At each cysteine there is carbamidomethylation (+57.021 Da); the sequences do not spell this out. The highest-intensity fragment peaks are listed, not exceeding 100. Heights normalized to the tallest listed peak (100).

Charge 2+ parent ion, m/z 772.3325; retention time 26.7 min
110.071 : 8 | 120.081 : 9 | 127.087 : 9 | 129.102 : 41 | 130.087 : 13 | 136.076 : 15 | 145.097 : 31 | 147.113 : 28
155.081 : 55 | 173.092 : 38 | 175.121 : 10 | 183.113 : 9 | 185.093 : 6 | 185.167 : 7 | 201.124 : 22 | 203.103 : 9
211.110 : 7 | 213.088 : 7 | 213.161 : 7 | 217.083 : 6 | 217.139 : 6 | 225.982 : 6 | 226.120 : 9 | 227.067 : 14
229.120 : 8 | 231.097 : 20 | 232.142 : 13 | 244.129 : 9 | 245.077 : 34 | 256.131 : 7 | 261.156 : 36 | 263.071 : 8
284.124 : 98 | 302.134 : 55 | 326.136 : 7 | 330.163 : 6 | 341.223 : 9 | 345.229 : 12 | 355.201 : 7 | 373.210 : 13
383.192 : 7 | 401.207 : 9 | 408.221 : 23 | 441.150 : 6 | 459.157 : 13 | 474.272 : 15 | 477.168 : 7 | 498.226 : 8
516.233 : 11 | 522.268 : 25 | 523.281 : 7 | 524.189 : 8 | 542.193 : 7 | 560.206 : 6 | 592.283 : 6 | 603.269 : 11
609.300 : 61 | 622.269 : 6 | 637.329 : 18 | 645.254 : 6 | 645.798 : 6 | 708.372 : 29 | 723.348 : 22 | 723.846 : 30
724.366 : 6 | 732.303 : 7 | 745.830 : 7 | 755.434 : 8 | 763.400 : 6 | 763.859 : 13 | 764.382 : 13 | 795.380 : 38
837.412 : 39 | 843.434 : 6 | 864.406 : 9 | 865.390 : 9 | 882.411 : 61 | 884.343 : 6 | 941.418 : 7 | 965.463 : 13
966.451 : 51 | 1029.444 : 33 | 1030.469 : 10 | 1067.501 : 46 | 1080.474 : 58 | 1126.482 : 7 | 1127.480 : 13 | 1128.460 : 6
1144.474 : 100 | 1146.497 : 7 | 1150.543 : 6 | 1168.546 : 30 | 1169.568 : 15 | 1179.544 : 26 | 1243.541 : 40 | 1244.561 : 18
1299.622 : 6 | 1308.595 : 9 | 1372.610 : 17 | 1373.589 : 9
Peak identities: y1 +R (175.121) | y2 +G (232.142) | y3 +L (345.229) | y4 +E (474.272) | y5 +Y (637.329) | y6 +A (708.372) | y7 +E (837.412) | y8 +E (966.451) | y9 +T (1067.501) | y10 +T (1168.546) | b2 +ED (245.077) | b4 +MT (477.168) | y10-H2O (1150.543) | b2-H2O (227.067) | b4-H2O (459.157) | b5-H2O (560.206) | a2 (217.083) | imm. Y (136.076)
Best candidate: EDMTTEEAYELGR
Probability correct: 0.99
Monoisotopic mass: 1542.6508 Da; Precursor error: -0.2 ppm; Intensity explained: 20%; Measured neutral mass: 1542.650 Da; Residues whose order the peaks leave open: E1-D2
Further peaks fit a co-eluting peptide: ATEVDM(ox)SWSNFNK/2 at m/z 772.84, with y1 (147.113) | b2 (173.092) | y2 (261.156) | b3 (302.134) | b4 (401.207) | b5 (516.233) | y4 (522.268) | y5 (609.300) | y6 (795.380) | y7 (882.411) | y8 (1029.444) | y9 (1144.474) | y10 (1243.541)

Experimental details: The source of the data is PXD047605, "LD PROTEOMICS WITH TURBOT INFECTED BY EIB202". Sample from Scophthalmus maximus. Sample conditions: material: liver lipid droplets; time: 48 hours post-injection; treatment: PBS injection (control). Proteins were cut into peptides with trypsin. The mass spectrometer used was Q Exactive HF, with HCD as the fragmentation method.